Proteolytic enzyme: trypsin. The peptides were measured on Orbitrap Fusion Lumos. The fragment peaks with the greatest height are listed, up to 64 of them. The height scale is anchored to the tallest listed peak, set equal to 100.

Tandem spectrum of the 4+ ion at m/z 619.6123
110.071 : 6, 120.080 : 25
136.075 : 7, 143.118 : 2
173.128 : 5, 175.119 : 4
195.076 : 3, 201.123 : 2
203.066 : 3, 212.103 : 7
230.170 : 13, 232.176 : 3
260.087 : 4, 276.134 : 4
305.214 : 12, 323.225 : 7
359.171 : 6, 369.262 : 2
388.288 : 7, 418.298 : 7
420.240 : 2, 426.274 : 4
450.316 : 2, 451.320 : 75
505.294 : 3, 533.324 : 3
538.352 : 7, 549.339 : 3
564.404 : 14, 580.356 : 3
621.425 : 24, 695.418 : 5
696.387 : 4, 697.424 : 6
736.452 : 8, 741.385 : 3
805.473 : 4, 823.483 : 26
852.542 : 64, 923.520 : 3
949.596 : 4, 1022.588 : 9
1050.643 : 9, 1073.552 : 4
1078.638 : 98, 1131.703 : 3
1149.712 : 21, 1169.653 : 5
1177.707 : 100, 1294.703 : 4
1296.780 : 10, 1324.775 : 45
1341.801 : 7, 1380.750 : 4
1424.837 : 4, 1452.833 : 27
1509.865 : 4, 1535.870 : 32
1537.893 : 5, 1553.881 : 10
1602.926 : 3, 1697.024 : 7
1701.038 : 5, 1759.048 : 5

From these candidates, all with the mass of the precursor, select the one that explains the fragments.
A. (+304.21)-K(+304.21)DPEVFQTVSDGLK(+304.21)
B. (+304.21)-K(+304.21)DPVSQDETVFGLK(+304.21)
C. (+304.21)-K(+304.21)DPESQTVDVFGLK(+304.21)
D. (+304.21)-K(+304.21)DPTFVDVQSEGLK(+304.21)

(+304.21)-K(+304.21)DPEVFQTVSDGLK(+304.21), option A. Ion matches (b and y): 13 for A, 7 for B, 7 for C and 8 for D.

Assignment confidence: secure
Matched peaks:
- 120.080: immonium F
- 173.128: internal-TV-CO
- 201.123: internal-TV
- 203.066: internal-SD
- 260.087: internal-SDG
- 276.134: internal-FQ
- 305.214: intact tag
- 369.262: b1++
- 451.320: y1
- 564.404: y2
- 580.356: b5-H2O++
- 621.425: y3
- 736.452: y4
- 805.473: y5-H2O
- 823.483: y5
- 852.542: b2
- 949.596: b3
- 1050.643: a4
- 1078.638: b4
- 1149.712: a5
- 1177.707: b5
- 1296.780: a6
- 1324.775: b6
- 1424.837: a7
- 1452.833: b7
- 1535.870: b8-H2O
- 1553.881: b8